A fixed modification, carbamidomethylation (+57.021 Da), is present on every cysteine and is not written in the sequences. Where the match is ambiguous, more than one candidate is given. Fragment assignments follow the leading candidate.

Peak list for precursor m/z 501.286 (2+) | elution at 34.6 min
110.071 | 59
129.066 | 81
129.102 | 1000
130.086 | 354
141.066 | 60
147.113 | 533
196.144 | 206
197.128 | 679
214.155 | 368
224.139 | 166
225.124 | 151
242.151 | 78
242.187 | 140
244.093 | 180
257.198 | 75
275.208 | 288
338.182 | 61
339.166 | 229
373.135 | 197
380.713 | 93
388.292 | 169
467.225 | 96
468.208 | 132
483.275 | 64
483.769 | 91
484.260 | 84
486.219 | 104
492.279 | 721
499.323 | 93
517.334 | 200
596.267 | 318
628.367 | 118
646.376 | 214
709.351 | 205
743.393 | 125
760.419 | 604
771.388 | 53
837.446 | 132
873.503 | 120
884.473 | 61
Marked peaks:
- 129.102: y1-H2O
- 492.279: prec-H2O++
- 760.419: y6
- 147.113: y1
- 214.155: a2
- 130.086: y1-NH3
- 596.267: b5-H2O
- 275.208: y2
- 339.166: b3-NH3
- 646.376: y5
- 709.351: b6-H2O
- 517.334: y4
- 373.135: int(NEE)
- 244.093: int(NE)
- 388.292: y3
- 224.139: b2-H2O
- 225.124: b2-NH3
- 242.187: int(LK)
- 837.446: b7-H2O
- 468.208: b4-NH3
- 743.393: y6-NH3
- 873.503: y7
- 628.367: y5-H2O
- 486.219: int(LNEE)
- 467.225: b4-H2O
- 499.323: y4-H2O
- 380.713: y6++
- 242.151: b2
- 257.198: y2-H2O
- 338.182: b3-H2O
Candidate sequences:
  QLNEELKK [99%]
Modifications: none; Formula: C43H76N12O15; Calculated mass: 1000.5553 Da; Precursor neutral mass: 1000.557 Da

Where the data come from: The peptides come from proteins digested with trypsin. Fragmentation by HCD; spectra measured on Orbitrap Exploris 480.